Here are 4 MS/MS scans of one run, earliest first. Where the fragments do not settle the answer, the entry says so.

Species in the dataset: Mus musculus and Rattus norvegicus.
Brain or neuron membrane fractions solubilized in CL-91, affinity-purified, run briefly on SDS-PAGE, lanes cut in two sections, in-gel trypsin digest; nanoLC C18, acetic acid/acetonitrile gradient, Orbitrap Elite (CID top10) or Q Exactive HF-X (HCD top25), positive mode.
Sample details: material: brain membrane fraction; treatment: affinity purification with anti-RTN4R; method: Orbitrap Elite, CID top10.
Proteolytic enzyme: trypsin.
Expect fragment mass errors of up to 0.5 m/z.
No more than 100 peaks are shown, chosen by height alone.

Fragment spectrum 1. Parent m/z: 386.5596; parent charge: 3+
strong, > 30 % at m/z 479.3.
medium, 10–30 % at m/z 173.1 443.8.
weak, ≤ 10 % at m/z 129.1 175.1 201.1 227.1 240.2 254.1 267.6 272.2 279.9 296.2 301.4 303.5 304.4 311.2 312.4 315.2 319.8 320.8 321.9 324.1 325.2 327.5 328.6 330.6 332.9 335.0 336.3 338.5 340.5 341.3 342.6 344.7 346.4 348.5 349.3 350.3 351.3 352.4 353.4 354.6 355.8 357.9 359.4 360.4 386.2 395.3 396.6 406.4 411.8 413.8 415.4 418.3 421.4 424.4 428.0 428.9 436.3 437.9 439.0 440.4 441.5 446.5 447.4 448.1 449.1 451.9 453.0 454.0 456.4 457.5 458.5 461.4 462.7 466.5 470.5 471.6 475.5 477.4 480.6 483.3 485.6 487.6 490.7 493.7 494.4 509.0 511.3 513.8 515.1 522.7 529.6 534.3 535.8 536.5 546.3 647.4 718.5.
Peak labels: 534.3: y4, 443.8: y8^2, 479.3: y9^2 +A, 201.1: b2 +SL, 272.2: b3 +A, 173.1: a2
Match: SLAPAAISSK(+57.02)R (leaning, 70%) or anything else (doubtful, 30%)

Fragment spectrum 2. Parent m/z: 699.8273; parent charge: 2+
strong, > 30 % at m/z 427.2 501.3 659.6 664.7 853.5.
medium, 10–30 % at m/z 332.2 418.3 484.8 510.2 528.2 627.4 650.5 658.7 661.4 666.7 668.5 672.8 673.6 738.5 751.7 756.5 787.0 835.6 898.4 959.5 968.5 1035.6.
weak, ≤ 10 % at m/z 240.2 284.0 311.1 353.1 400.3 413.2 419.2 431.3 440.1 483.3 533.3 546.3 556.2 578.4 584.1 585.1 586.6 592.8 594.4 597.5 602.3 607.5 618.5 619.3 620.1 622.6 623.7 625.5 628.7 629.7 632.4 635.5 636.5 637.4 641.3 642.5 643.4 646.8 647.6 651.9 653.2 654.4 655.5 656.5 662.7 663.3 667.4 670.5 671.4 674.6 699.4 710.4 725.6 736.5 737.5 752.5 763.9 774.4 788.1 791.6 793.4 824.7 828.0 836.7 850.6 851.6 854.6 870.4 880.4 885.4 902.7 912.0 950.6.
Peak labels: 501.3: y4, 756.5: y7 +GPT, 853.5: y8 +P, 427.2: y8^2, 968.5: y9 +D, 484.8: y9^2, 592.8: y11^2 +SE, 431.3: b4, 546.3: b5 +D, 898.4: b9, 483.3: y4-H2O, 738.5: y7-H2O, 413.2: b4-H2O, 528.2: b5-H2O, 880.4: b9-H2O, 870.4: a9, 854.6: y8 iso1
Match: (+27.99)-VSSEDPGPTPQTR (leaning, 70%) or VS(+27.99)SEDPGPTPQTR (doubtful, 15%) or anything else (doubtful, 15%)
Same sequence; the site is what is uncertain.

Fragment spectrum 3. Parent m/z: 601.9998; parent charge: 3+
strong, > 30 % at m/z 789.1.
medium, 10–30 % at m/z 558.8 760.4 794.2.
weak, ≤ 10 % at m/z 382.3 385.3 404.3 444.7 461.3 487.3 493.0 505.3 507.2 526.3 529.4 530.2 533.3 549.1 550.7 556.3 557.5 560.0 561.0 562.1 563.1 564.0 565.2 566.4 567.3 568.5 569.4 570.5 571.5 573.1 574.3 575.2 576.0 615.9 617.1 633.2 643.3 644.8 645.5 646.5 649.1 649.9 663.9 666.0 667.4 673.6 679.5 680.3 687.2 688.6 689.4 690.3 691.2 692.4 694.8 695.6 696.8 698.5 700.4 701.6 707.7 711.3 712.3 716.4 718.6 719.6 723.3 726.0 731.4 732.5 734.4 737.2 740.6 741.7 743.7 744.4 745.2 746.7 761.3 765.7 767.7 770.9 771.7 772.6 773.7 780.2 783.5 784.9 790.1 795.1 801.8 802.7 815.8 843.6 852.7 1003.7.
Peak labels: 404.3: y4, 533.3: y5 +E, 646.5: y6 +L, 760.4: y7 +N, 558.8: y10^2 +IDK, 696.8: y12^2 +YL, 789.1: y14^2 +PS, 761.3: y7 iso1
Match: (+27.99)-AKPSYLIDKNLESAVK (fairly confident, 85%) or anything else (doubtful, 15%)
Modifications: formylation on the N-terminus
Order taken from the database: A1-K2, P3-S4, Y5-L6, I7-K9, S13-K16

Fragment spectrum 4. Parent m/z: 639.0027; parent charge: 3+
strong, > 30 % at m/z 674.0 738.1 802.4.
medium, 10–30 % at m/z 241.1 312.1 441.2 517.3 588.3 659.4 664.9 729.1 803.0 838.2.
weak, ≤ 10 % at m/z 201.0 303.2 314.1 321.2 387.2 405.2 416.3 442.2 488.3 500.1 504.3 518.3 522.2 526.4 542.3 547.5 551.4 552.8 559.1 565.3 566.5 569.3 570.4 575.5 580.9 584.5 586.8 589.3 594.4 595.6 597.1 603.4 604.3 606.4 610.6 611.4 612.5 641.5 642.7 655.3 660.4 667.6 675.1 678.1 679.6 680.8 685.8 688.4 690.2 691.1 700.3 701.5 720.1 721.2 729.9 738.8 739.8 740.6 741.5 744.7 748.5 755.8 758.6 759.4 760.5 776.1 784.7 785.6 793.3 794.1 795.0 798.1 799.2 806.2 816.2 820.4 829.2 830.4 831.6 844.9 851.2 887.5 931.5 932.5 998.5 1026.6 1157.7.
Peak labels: 303.2: y2 +QR, 416.3: y3 +L, 517.3: y4 +T, 588.3: y5 +A, 659.4: y6 +A, 674.0: y13^2, 738.1: y14^2 +Q, 802.4: y15^2 +E, 838.2: y16^2 +A, 241.1: b2 +(+27.99)-VL, 312.1: b3 +A, 441.2: b4 +E, 569.3: b5 +Q, 887.5: y8-H2O, 729.1: y14-H2O^2, 798.1: b16-H2O^2, 442.2: b4 iso1, 518.3: y4 iso1, 589.3: y5 iso1, 660.4: y6 iso1
Match: (+27.99)-VLAEQPSAADFVAATLQR (leaning, 80%) or anything else (doubtful, 20%)